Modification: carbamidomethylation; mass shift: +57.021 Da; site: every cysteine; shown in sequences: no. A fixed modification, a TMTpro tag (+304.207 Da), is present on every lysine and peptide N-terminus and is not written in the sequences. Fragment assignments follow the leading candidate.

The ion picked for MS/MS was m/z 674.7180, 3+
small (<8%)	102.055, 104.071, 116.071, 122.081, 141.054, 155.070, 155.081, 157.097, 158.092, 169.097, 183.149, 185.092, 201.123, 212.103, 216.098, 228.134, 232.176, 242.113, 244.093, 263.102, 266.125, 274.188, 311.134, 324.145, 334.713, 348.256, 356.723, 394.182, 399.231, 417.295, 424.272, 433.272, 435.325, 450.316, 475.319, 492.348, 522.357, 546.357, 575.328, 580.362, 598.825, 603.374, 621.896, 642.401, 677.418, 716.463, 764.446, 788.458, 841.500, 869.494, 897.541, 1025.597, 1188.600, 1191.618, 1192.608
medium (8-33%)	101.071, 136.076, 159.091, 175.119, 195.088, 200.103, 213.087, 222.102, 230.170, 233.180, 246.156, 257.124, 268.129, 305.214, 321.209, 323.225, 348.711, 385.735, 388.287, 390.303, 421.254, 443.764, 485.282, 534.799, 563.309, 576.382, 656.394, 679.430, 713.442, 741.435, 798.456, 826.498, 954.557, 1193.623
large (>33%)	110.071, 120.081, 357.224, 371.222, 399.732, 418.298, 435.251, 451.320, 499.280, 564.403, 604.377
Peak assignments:
* 451.320 = y1 +K
* 564.403 = y2 +L
* 679.430 = y3 +D
* 826.498 = y4 +F
* 897.541 = y5 +A
* 954.557 = y6 +G
* 1025.597 = y7 +A
* 418.298 = b1 +L
* 604.377 = b2 +W
* 741.435 = b3 +H
* 371.222 = b3 2+
* 798.456 = b4 +G
* 399.732 = b4 2+
* 869.494 = b5 +A
* 435.251 = b5 2+
* 499.280 = b6 2+ +Q
* 534.799 = b7 2+ +A
* 563.309 = b8 2+ +G
* 598.825 = b9 2+ +A
* 390.303 = a1
* 576.382 = a2
* 713.442 = a3
* 841.500 = a5
* 195.088 = internal HG
* 200.103 = internal AQ
* 257.124 = internal GAQ
* 263.102 = internal FD
* 266.125 = internal HGA
* 324.145 = internal WH
* 394.182 = internal HGAQ
* 101.071 = immonium Q
* 110.071 = immonium H
* 120.081 = immonium F
* 159.091 = immonium W
* 305.214 = tag ion
Top candidate: LWHGAQAGAFDLK
Probability correct: 99%
Mods: only the fixed ones
Matched intensity: 58%
Backbone bonds with an ion: 12 of 12
Source protein: Delta-aminolevulinic acid dehydratase (ALAD, P13716)
Observed mass: 2021.132 Da
Order not fixed by the main ion series: none

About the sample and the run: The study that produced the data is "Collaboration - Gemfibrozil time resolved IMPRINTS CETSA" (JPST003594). Sample from Homo sapiens. Recorded for this sample: strain: PC3; fraction: 18. The peptides result from digestion with trypsin. Note that the data were acquired on Q Exactive with HCD fragmentation.